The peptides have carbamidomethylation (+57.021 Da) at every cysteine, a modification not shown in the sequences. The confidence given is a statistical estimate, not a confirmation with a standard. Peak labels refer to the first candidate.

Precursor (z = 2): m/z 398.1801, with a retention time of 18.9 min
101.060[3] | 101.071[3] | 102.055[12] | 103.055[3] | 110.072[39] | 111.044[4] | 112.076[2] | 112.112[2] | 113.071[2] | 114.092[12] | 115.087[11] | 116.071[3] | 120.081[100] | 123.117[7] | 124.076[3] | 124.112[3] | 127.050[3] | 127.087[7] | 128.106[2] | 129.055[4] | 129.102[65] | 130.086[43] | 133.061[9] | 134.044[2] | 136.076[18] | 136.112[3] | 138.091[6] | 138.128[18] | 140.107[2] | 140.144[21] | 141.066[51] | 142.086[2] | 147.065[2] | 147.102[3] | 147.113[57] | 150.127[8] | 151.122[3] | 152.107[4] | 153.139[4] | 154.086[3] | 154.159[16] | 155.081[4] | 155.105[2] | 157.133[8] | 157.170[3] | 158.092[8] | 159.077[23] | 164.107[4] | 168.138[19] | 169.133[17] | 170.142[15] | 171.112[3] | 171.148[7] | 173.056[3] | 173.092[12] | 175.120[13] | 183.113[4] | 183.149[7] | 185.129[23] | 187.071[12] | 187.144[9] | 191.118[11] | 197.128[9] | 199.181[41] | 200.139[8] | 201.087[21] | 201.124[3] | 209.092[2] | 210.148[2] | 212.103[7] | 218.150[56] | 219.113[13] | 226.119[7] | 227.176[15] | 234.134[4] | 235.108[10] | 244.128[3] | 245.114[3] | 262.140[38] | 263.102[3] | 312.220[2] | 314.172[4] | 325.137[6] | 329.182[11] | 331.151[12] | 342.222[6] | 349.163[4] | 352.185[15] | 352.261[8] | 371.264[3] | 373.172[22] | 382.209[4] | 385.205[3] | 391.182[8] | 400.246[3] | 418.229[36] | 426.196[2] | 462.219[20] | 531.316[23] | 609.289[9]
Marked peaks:
y1 +K: 147.11
y2 +D: 262.14
y3 +E: 391.18
y4 +A: 462.22
y5 +F: 609.29
b2 +AD: 187.07
y1-H2O: 129.10
y1-NH3: 130.09
y2-H2O: 244.13
y2-NH3: 245.11
y3-H2O: 373.17
a2: 159.08
Imm-E: 102.06
Imm-F: 120.08
Peptide call: ADFAEDK
Confidence: almost certain, 99%
Formula: C34H50N8O14; Explained intensity: 34%; Bonds covered: 5 of 6; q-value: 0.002; From protein: Albumin (ALB, P02769); Position in protein: 330-336; Termini: one end was not made by the enzyme

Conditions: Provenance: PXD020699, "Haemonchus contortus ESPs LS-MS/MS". Biological source: Haemonchus contortus. Experimental condition: material: excretory-secretory products. Protease: trypsin. MS/MS on Q Exactive, fragmentation by HCD.